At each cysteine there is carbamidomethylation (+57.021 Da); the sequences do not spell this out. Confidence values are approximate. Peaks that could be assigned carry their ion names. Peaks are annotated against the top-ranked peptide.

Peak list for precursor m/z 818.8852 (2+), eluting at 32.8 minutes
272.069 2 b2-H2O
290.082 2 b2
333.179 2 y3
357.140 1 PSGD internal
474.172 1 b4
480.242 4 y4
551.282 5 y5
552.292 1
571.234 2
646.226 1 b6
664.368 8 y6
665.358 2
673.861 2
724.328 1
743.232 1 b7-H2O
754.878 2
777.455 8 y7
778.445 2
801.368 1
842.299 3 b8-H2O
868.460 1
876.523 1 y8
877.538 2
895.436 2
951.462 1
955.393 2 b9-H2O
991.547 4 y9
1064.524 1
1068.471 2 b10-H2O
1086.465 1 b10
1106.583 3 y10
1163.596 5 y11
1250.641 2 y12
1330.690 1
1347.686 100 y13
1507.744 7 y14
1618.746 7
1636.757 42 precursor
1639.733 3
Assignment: ECPSGDDVLLAFGQ[Deamidated]K
Conf.: 0.95
Molecular formula: C70H109N17O26S; Error: +6.6 ppm; Bond coverage: 12 of 14; Measured neutral mass: 1635.756 Da

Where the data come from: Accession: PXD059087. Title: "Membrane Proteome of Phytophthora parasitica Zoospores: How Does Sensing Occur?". Material from Phytophthora nicotianae was analysed. Experimental condition: material: zoospore flagella membrane fraction; time: zoospore stage; medium: V8 liquid medium, then 2% water agar for 7 days, zoospores released in water; extract: membrane-enriched (Mem-PER), SDS-PAGE gel band in-gel tryptic digest. enzyme=trypsin. For these measurements the instrument was timsTOF Pro.